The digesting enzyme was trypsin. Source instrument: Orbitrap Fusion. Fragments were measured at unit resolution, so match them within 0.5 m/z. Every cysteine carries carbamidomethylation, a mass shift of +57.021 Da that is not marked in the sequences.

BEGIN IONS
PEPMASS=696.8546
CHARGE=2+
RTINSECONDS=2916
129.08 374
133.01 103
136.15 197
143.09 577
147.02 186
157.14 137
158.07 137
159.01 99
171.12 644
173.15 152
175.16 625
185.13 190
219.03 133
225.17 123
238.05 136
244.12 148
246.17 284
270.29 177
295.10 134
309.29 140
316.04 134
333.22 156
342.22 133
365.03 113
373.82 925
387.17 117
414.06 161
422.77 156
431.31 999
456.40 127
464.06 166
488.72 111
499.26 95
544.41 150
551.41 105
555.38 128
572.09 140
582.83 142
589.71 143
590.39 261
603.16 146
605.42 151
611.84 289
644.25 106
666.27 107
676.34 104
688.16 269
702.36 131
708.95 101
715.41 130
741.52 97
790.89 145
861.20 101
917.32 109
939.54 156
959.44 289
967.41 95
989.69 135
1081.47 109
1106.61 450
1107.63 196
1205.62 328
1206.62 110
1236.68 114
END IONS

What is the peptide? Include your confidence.
AVVFDDRWASAR (confidence 99%)

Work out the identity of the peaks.
a2 (143.09), y1-H2O (157.14), b2 (171.12), y1 (175.16), y2 (246.17), b3 (270.29), y3 (333.22), y6²⁺ (373.82), y7²⁺ (431.31), y8²⁺ (488.72), y5 (590.39), y10²⁺ (611.84), prec-H2O²⁺ (688.16), y8-NH3 (959.44), y10-NH3 (1205.62), y10-NH3 iso1 (1206.62)

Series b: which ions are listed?
b2 and b3.

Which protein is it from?
Fatty acid synthase (MSMEI_4637, I7GCU8), residues 2053 to 2064.